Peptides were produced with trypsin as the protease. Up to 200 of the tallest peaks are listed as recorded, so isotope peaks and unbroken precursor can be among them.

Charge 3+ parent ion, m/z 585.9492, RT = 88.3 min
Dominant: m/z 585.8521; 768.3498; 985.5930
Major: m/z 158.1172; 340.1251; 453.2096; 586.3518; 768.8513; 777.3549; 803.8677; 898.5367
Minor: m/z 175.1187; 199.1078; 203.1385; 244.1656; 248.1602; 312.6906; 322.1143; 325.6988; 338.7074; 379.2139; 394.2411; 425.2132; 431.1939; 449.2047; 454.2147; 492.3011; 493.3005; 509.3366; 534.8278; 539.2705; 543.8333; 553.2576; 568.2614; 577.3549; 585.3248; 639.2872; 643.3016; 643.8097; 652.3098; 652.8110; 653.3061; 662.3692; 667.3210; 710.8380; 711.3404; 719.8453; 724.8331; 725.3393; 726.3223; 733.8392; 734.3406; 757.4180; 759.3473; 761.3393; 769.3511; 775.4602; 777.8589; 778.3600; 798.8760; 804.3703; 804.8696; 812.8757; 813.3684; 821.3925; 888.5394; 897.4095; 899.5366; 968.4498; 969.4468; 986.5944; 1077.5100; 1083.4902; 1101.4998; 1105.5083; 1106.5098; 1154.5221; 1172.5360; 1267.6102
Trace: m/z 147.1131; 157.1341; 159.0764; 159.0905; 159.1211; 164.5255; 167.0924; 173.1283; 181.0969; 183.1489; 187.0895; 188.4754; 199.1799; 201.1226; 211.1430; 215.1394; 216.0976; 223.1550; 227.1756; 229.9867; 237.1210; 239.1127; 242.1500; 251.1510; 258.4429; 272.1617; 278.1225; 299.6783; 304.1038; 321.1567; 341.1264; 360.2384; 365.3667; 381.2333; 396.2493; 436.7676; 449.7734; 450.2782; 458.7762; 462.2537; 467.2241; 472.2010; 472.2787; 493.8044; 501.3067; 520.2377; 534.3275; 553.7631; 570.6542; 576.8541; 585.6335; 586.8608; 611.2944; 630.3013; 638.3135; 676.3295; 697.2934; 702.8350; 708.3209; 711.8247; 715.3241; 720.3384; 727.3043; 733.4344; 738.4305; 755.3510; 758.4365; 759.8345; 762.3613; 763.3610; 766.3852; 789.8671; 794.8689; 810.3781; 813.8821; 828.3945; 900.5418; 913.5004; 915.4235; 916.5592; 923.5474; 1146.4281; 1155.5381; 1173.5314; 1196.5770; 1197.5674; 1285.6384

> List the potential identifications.
DSHIWSIEHPTYSAL, 99%

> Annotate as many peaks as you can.
203.1385 is y2, 340.1251 is b3, 453.2096 is b4, 639.2872 is b5, 726.3223 is b6, 968.4498 is b8, 1105.5083 is b9, 553.2576 is b9++, 652.3098 is b11++, 733.8392 is b12++, 777.3549 is b13++, 812.8757 is b14++, 272.1617 is y3-H2O, 322.1143 is b3-H2O, 821.3925 is b7-H2O, 643.3016 is b11-H2O++, 724.8331 is b12-H2O++, 768.3498 is b13-H2O++, 803.8677 is b14-H2O++, 425.2132 is a4, 611.2944 is a5, 1077.5100 is a9, 159.0764 is internal-SA, 173.1283 is internal-SI-CO, 181.0969 is internal-PT-H2O, 199.1078 is internal-PT, 201.1226 is internal-SI, 223.1550 is internal-HI-CO, 251.1510 is internal-HI, 449.2047 is internal-PTYS, 467.2241 is internal-SIEH, 520.2377 is internal-PTYSA, 159.0905 is imm. W, 341.1264 is b3 iso1, 454.2147 is b4 iso1, 553.7631 is b9++ iso1, 652.8110 is b11++ iso1, 725.3393 is b12-H2O++ iso1, 734.3406 is b12++ iso1, 768.8513 is b13-H2O++ iso1, 769.3511 is b13-H2O++ iso2, 777.8589 is b13++ iso1, 778.3600 is b13++ iso2, 804.3703 is b14-H2O++ iso1, 804.8696 is b14-H2O++ iso2, 969.4468 is b8 iso1, 1106.5098 is b9 iso1